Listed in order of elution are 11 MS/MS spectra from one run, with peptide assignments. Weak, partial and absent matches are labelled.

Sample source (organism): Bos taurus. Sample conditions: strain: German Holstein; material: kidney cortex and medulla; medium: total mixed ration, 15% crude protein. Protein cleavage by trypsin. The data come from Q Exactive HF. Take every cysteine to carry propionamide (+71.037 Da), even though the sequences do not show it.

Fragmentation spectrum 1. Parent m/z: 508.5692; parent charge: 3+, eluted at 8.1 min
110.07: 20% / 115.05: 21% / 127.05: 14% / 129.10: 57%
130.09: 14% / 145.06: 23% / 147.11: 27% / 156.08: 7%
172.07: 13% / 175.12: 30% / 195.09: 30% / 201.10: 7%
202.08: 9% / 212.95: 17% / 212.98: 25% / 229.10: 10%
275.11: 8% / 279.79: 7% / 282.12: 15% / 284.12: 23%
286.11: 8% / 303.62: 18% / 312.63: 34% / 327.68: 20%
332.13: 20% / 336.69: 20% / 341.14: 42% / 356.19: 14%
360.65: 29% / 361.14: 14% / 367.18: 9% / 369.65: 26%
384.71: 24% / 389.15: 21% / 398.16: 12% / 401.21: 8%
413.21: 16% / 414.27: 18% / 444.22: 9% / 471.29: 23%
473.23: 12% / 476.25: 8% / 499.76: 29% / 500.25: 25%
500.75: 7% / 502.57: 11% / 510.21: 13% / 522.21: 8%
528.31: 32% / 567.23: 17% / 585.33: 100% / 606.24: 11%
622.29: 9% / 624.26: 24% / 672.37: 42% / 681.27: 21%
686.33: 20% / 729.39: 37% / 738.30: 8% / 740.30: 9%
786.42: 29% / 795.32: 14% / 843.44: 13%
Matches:
* GHSGGGGGGGGGGSGGGPGIK (high, 99%)
Mass error: -1.0 ppm
Assignments: 147.11 y1; 414.27 y4; 471.29 y5; 528.31 y6; 585.33 y7; 672.37 y8; 336.69 y8^2; 729.39 y9; 786.42 y10; 843.44 y11; 195.09 b2; 282.12 b3; 510.21 b7; 567.23 b8; 284.12 b8^2; 624.26 b9; 312.63 b9^2; 681.27 b10; 341.14 b10^2; 738.30 b11; 369.65 b11^2; 795.32 b12; 398.16 b12^2; 129.10 y1-H2O; 130.09 y1-NH3; 327.68 y8-H2O^2; 356.19 y9-H2O^2; 384.71 y10-H2O^2; 413.21 y11-H2O^2; 275.11 b8-H2O^2; 606.24 b9-H2O; 303.62 b9-H2O^2; 332.13 b10-H2O^2; 360.65 b11-H2O^2; 389.15 b12-H2O^2; 502.57 p-H2O^3; 115.05 internal GG; 127.05 internal SG-H2O; 145.06 internal SG; 172.07 internal GGG; 202.08 internal SGG; 229.10 internal GGGG; 110.07 imm(H)

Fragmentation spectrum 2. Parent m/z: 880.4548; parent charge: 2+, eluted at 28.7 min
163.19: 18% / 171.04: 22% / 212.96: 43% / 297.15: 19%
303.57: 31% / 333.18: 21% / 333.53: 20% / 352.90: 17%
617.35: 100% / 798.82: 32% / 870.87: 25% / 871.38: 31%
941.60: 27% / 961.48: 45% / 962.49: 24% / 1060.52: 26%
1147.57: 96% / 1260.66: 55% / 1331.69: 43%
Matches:
* GQGSVALSVTQDPACKK (fairly high, 90%)
Mass error: +0.9 ppm
Assignments: 617.35 y5; 961.48 y8; 1147.57 y10; 1260.66 y11; 1331.69 y12

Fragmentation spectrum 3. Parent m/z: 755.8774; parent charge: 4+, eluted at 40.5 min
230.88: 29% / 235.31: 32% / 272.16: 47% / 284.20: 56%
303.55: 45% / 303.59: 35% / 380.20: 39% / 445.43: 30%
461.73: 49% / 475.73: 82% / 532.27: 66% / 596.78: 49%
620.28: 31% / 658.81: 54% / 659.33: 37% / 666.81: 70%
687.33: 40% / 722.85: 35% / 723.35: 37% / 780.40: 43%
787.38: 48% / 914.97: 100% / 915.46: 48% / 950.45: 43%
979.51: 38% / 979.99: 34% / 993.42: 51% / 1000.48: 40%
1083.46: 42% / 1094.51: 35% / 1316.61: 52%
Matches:
* ALNDHHVYLEGTLLKPNM(+15.99)VTAGHACTK (fairly high, 90%)
Mass error: -6.7 ppm
Assignments: 687.33 y6; 1316.61 y12; 658.81 y12^2; 722.85 y13^2; 914.97 y17^2; 979.51 y18^2; 787.38 b7; 950.45 b8; 475.73 b8^2; 532.27 b9^2; 596.78 b10^2; 666.81 b12-H2O^2; 723.35 b13-H2O^2; 780.40 b14-NH3^2; 272.16 internal GTL

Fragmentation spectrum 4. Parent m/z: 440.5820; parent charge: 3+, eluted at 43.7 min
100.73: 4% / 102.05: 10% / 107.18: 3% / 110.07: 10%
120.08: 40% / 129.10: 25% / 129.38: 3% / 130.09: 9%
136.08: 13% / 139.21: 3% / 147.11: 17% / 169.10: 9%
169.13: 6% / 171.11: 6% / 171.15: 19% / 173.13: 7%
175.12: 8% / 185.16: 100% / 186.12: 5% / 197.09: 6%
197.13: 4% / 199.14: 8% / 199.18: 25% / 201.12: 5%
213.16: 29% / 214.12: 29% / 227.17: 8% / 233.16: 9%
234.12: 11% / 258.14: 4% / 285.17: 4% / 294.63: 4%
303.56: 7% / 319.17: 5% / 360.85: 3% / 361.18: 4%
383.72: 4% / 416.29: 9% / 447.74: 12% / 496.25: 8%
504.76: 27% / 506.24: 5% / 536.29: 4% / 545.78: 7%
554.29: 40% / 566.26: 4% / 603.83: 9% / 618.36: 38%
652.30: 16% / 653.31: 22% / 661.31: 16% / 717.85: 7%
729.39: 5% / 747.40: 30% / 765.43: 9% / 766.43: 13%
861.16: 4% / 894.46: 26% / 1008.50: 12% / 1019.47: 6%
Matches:
* LVVNFESDRLK (high, 99%)
Mass error: -0.2 ppm
Assignments: 147.11 y1; 416.29 y3; 618.36 y5; 747.40 y6; 894.46 y7; 447.74 y7^2; 1008.50 y8; 504.76 y8^2; 554.29 y9^2; 603.83 y10^2; 213.16 b2; 129.10 y1-H2O; 130.09 y1-NH3; 729.39 y6-H2O; 496.25 y8-NH3^2; 545.78 y9-NH3^2; 185.16 a2; 171.15 internal VV-CO; 186.12 internal VN-CO; 199.14 internal VV; 214.12 internal VN; 361.18 internal VNF; 102.05 imm(E); 120.08 imm(F)

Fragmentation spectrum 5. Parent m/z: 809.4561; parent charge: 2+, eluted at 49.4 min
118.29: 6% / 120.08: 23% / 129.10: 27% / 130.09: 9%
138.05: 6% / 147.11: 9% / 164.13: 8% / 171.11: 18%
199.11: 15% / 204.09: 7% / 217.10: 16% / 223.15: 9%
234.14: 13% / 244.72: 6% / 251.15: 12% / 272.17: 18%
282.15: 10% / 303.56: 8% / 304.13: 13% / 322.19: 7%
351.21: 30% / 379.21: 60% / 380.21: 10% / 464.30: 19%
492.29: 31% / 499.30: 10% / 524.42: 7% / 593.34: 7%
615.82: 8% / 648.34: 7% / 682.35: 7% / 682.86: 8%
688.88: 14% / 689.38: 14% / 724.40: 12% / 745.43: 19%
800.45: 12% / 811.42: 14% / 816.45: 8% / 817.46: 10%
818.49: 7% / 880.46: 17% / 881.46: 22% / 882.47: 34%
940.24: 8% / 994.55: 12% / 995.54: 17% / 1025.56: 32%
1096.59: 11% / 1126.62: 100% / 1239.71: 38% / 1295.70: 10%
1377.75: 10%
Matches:
* AVAHITGGGLLENIPR (fairly high, 90%)
Mass error: -1.4 ppm
Assignments: 272.17 y2; 499.30 y4; 1025.56 y10; 1126.62 y11; 1239.71 y12; 688.88 y13^2; 724.40 y14^2; 171.11 b2; 379.21 b4; 492.29 b5; 593.34 b6; 689.38 b8-H2O; 351.21 a4; 464.30 a5; 800.45 p-H2O^2; 223.15 internal HI-CO; 251.15 internal HI; 322.19 internal AHI

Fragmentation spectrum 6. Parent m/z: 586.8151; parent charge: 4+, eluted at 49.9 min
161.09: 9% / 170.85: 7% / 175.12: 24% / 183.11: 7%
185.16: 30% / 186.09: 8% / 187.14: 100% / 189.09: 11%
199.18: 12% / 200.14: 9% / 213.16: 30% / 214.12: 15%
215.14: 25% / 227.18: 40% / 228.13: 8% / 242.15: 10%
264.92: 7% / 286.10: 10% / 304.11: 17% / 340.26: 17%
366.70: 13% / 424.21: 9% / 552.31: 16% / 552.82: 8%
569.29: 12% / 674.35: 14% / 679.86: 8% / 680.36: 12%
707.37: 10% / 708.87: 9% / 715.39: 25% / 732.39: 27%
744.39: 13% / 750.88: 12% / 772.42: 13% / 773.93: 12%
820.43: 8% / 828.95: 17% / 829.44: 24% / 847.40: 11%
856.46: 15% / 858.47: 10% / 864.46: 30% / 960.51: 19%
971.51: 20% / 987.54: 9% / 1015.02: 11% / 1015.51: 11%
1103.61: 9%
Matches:
* TLTSDVANLANEKEELNNKLK (fairly high, 90%)
Mass error: +1.3 ppm
Assignments: 987.54 y8; 679.86 y11^2; 715.39 y12^2; 828.95 y14^2; 864.46 y15^2; 971.51 y17^2; 1015.02 y18^2; 215.14 b2; 820.43 y14-NH3^2; 187.14 a2; 286.10 internal TSD-H2O; 304.11 internal TSD; 680.36 y11^2+i; 829.44 y14^2+i

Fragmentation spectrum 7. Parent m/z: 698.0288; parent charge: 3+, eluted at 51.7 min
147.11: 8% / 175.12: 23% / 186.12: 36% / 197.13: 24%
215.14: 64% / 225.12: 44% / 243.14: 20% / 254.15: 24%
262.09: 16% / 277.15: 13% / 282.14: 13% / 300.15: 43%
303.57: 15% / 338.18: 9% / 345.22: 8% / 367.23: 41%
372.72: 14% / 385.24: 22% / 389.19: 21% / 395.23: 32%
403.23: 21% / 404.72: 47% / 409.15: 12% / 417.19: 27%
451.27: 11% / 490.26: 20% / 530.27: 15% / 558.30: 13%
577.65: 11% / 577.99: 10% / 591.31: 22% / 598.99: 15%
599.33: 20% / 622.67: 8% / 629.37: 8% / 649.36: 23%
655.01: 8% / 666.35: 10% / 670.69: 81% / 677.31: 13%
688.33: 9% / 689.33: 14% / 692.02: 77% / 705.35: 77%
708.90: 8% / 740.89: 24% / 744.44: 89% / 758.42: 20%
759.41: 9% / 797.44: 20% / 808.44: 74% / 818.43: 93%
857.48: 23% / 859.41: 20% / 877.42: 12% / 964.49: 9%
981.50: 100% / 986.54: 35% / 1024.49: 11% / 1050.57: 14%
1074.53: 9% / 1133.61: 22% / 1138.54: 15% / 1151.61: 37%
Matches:
* EPAHLM(+15.99)SLFGGKPM(+15.99)IIYR (fairly high, 90%)
Mass error: +0.0 ppm
Assignments: 175.12 y1; 338.18 y2; 451.27 y3; 808.44 y6; 404.72 y6^2; 599.33 y10^2; 598.99 y15^3; 622.67 y16^3; 655.01 y17^3; 744.44 y6-CH4SO; 372.72 y6-CH4SO^2; 417.19 b4-H2O; 530.27 b5-H2O; 677.31 b6-H2O; 877.42 b8-H2O; 1024.49 b9-H2O; 1138.54 b11-H2O; 692.02 p-H2O^3
Probable second peptide in the scan: ELGLYLNTSGQAK, charge 2, m/z 697.37; its peaks: 147.11 y1; 243.14 b2; 300.15 b3; 403.23 y4; 490.26 y5; 591.31 y6; 705.35 y7; 818.43 y8; 981.50 y9; 1151.61 y11

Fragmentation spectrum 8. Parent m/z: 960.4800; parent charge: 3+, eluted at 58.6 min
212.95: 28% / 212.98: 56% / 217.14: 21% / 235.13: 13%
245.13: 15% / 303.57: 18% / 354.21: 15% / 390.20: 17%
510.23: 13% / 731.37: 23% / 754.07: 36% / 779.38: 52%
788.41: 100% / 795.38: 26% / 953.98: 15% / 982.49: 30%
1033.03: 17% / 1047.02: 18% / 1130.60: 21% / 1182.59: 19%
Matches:
* MLEMDPQKVNINGGAVSLGHPIGMSGAR (low, 60%)
Assignments: 788.41 y8; 982.49 y10; 1182.59 y12; 953.98 y20^2; 1130.60 y23^2; 245.13 b2; 217.14 a2; 354.21 internal PQK

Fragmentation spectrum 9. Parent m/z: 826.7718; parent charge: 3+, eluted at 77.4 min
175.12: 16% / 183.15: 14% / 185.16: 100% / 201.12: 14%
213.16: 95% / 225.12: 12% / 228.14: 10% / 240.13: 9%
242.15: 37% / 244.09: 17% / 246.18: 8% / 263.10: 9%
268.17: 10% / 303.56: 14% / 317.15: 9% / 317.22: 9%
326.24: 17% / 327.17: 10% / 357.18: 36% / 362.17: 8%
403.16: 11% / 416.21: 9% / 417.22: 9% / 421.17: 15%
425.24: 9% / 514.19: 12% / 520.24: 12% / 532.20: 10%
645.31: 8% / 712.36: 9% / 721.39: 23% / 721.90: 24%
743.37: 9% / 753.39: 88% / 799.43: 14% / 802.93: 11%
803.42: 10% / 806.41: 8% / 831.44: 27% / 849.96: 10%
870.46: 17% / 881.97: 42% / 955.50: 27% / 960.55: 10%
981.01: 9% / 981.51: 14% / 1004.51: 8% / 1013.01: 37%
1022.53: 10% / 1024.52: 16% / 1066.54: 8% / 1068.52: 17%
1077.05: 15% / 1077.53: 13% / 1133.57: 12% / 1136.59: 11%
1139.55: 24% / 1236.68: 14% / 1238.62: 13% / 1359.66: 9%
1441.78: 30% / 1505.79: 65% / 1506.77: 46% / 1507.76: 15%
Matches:
* VILQDFTGVPAVVDFAAM(+15.99)RDAVK (high, 99%)
Mass error: -2.1 ppm
Assignments: 246.18 y2; 317.22 y3; 806.41 y7; 1024.52 y9; 1139.55 y10; 1238.62 y11; 1505.79 y14; 753.39 y14^2; 802.93 y15^2; 831.44 y16^2; 881.97 y17^2; 955.50 y18^2; 1013.01 y19^2; 1077.05 y20^2; 1133.57 y21^2; 213.16 b2; 326.24 b3; 1441.78 y14-CH4SO; 721.39 y14-CH4SO^2; 981.01 y19-CH4SO^2; 1004.51 y19-NH3^2; 1068.52 y20-NH3^2; 799.43 b7-H2O; 185.16 a2; 242.15 internal LQ; 244.09 internal QD; 263.10 internal DF; 268.17 internal VPA; 357.18 internal LQD; 421.17 internal DFTG; 721.90 y14-CH4SO^2+i; 981.51 y19-CH4SO^2+i

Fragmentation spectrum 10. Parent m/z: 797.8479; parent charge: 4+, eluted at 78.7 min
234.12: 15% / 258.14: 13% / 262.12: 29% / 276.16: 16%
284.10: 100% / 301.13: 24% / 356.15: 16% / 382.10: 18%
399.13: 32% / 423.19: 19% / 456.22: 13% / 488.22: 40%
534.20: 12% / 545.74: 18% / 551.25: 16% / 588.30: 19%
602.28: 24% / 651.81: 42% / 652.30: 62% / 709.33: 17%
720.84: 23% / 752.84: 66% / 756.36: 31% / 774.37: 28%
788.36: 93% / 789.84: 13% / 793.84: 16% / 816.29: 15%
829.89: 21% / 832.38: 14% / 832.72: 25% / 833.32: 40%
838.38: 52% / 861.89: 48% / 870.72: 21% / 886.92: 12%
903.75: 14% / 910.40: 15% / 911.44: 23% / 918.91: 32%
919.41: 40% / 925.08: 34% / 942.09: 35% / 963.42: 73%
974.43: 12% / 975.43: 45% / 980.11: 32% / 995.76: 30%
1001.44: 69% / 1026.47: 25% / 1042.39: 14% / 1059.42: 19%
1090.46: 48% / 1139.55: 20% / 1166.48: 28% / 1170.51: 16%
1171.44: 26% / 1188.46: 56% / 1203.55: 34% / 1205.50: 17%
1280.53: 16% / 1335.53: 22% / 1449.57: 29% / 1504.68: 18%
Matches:
* WNDYDRPEEFNFASDVLDHWTQM(+15.99)EK (high, 99%)
Mass error: +0.2 ppm
Assignments: 276.16 y2; 423.19 y3; 551.25 y4; 652.30 y5; 838.38 y6; 975.43 y7; 488.22 y7^2; 1090.46 y8; 545.74 y8^2; 1203.55 y9; 602.28 y9^2; 651.81 y10^2; 709.33 y11^2; 1504.68 y12; 752.84 y12^2; 788.36 y13^2; 861.89 y14^2; 918.91 y15^2; 832.38 y20^3; 870.72 y21^3; 925.08 y22^3; 963.42 y23^3; 1001.44 y24^3; 301.13 b2; 1205.50 b9; 258.14 y2-H2O; 588.30 y5-CH4SO; 774.37 y6-CH4SO; 911.44 y7-CH4SO; 456.22 y7-CH4SO^2; 1026.47 y8-CH4SO; 1139.55 y9-CH4SO; 720.84 y12-CH4SO^2; 756.36 y13-CH4SO^2; 829.89 y14-CH4SO^2; 886.92 y15-CH4SO^2; 910.40 y15-NH3^2; 284.10 b2-NH3; 399.13 b3-NH3; 833.32 b6-NH3; 1059.42 b8-NH3; 1188.46 b9-NH3; 1335.53 b10-NH3; 1449.57 b11-NH3; 234.12 internal FN-CO; 262.12 internal FN; 356.15 internal PEE; 832.72 y20^3+i; 919.41 y15^2+i

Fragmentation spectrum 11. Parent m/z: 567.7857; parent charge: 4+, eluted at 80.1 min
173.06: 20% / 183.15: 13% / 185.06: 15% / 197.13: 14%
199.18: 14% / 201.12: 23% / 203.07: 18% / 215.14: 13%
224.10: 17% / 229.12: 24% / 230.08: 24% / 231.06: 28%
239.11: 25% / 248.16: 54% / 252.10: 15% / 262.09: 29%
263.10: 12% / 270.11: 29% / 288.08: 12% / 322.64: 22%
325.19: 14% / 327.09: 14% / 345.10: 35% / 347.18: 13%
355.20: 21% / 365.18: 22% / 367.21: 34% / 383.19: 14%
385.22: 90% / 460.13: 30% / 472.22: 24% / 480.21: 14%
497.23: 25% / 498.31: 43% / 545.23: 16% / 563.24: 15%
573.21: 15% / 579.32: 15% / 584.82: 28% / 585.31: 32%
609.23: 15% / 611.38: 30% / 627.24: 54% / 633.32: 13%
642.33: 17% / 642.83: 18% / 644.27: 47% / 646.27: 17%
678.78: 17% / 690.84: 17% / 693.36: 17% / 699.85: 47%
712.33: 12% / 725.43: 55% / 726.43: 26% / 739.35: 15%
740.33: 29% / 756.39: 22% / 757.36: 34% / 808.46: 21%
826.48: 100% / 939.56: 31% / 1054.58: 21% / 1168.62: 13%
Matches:
* DGPLNM(+15.99)ILDDGGDLTNLIHTK (high, 99%)
Mass error: +1.5 ppm
Assignments: 248.16 y2; 385.22 y3; 498.31 y4; 611.38 y5; 725.43 y6; 826.48 y7; 939.56 y8; 1054.58 y9; 1168.62 y11; 584.82 y11^2; 642.33 y12^2; 699.85 y13^2; 756.39 y14^2; 173.06 b2; 270.11 b3; 383.19 b4; 497.23 b5; 644.27 b6; 757.36 b7; 367.21 y3-H2O; 808.46 y7-H2O; 633.32 y12-H2O^2; 690.84 y13-H2O^2; 252.10 b3-H2O; 365.18 b4-H2O; 480.21 b5-NH3; 627.24 b6-NH3; 693.36 b7-CH4SO; 739.35 b7-H2O; 740.33 b7-NH3; 355.20 a4; 197.13 internal LT-H2O; 201.12 internal LD-CO; 203.07 internal DD-CO; 215.14 internal LT; 229.12 internal LD; 230.08 internal DGG; 231.06 internal DD; 239.11 internal HT; 262.09 internal NM(+15.99); 288.08 internal DDG; 325.19 internal PLN; 345.10 internal DDGG; 472.22 internal PLNM(+15.99); 585.31 y11^2+i; 642.83 y12^2+i